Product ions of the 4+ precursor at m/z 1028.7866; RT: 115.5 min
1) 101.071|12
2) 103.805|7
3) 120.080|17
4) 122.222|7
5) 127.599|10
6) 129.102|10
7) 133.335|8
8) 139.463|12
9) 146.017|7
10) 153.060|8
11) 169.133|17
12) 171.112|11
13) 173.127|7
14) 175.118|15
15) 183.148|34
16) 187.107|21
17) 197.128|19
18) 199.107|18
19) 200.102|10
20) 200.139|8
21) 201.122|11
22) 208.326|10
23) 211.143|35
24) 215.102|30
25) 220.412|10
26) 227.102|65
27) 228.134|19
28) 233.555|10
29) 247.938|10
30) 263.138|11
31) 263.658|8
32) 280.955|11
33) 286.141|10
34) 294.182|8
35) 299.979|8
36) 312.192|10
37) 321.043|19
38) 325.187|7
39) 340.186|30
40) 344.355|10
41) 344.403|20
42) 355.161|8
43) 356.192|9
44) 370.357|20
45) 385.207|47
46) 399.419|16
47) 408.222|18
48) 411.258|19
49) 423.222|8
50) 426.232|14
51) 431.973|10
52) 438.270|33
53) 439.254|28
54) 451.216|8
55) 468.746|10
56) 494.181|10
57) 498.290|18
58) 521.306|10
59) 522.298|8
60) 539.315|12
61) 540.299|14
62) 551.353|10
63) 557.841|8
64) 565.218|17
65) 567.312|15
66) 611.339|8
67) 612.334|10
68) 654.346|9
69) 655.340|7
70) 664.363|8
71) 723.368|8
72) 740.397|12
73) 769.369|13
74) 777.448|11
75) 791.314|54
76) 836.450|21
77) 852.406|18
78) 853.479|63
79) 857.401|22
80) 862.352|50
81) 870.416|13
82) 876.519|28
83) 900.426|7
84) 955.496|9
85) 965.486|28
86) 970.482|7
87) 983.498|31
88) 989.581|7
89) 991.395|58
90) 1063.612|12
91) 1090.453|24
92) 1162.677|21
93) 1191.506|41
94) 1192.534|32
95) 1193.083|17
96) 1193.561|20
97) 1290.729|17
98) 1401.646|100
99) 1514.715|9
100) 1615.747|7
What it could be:
1. DVAVLNQLPLVQPEIVPVGATIDDTLPITVEAPEAC(cys)PR | 0.85
Mods: cysteinylation on C36 | Calculated monoisotopic mass: 4111.1221 Da | Precursor error: -1.2 ppm | Matched intensity: 52% | Bonds covered: 20 of 37 | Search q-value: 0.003 | From protein: Phenylalanine--tRNA ligase beta subunit (pheT, P07395) | Observed mass: 4111.117 Da
Assigned peaks:
175.118	y(1)
494.181	y(3)
565.218	y(4)
791.314	y(6)
862.352	y(7)
991.395	y(8)
1090.453	y(9)
1191.506	y(10)
1401.646	y(12)
1514.715	y(13)
215.102	b(2)
286.141	b(3)
385.207	b(4)
498.290	b(5)
612.334	b(6)
740.397	b(7)
853.479	b(8)
1063.612	b(10)
1162.677	b(11)
1290.729	b(12)
857.401	y(15)-NH3 2+
723.368	b(7)-NH3
836.450	b(8)-NH3
187.107	a(2)
228.134	int. VGA
294.182	int. TLP-H2O
312.192	int. TLP
325.187	int. VQP
340.186	int. PEI
355.161	int. QPE
356.192	int. LNQ
411.258	int. PITV
426.232	int. PVGAT
438.270	int. PLVQ
439.254	int. PEIV
539.315	int. PVGATI
540.299	int. PITVE
611.339	int. PITVEA
664.363	int. PLVQPE
101.071	Imm-Q

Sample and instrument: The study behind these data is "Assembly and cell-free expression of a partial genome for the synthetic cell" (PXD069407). The sample: material: cell-free expression reaction (PURE system); time: 16 h at 37 °C; extract: tryptic digest. Protein digestion was performed with trypsin. Analysis was carried out on Q Exactive.